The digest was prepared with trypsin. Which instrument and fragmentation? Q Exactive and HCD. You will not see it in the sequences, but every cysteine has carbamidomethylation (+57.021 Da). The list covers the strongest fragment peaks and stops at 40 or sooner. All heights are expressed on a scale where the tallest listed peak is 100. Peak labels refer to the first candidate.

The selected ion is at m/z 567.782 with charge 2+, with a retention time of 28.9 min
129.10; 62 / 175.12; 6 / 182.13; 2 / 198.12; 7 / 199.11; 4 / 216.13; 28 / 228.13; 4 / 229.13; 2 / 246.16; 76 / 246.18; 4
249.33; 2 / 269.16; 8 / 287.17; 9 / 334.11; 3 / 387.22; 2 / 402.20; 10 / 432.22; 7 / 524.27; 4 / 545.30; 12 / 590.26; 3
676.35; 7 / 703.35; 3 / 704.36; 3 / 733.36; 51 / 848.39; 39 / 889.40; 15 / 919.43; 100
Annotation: 919.43 [y(9)], 246.16 [y(2)], 733.36 [y(7)], 848.39 [y(8)], 216.13 [b(2)], 889.40 [b(9)], 545.30 [y(5)], 402.20 [b(4)], 287.17 [b(3)], 269.16 [b(3)-H2O], 198.12 [b(2)-H2O], 432.22 [y(4)], 676.35 [y(6)], 175.12 [y(1)], 524.27 [y(10)(2+)], 199.11 [b(2)-NH3], 590.26 [b(6)], 229.13 [y(2)-NH3]
Hits:
1. SKADGMIADAR	0.99
Modified residues: none | Share of listed intensity explained: 82% | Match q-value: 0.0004 | Precursor neutral mass: 1133.549 Da